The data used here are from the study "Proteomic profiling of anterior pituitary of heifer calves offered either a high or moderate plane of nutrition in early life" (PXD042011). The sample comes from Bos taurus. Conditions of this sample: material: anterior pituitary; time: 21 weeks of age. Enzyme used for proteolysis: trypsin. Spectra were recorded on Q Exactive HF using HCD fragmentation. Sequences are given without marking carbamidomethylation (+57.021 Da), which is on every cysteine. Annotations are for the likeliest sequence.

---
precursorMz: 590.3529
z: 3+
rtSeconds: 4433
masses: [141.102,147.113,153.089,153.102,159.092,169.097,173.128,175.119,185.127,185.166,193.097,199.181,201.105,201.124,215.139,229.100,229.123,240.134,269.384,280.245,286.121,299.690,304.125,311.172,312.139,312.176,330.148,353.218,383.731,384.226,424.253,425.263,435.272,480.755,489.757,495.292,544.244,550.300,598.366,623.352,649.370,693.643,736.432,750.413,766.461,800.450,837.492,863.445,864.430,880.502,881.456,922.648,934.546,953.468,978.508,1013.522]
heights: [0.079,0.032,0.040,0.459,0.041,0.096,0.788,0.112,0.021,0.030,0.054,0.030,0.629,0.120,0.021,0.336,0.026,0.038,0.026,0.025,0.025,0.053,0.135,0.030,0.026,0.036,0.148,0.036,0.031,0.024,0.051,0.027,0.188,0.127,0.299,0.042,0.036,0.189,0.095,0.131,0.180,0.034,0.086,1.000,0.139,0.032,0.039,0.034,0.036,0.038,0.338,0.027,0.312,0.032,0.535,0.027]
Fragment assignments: 175.119 -> y1+ +R | 598.366 -> y6+ | 299.690 -> y6++ | 766.461 -> y8+ +PA | 383.731 -> y8++ | 837.492 -> y9+ +A | 934.546 -> y10+ +P | 169.097 -> b2+ +PA | 240.134 -> b3+ +A | 353.218 -> b4+ +L | 424.253 -> b5+ +A | 495.292 -> b6+ +A | 623.352 -> b7+ +Q | 736.432 -> b8+ +L | 141.102 -> a2+
Best candidate: PAALAAQLVPAPAPAAALR
Estimated probability: 99%
Modified residues: none
Theoretical neutral mass: 1768.0359 Da
Error: +0.5 ppm
Intensity explained: 18%
Cleavages seen: 12 of 18
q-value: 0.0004
Protein's organism: Bos taurus
Peptide ends: one end was not made by the enzyme
Order not shown by the fragments: P1-A2, P12-A13, P14-L18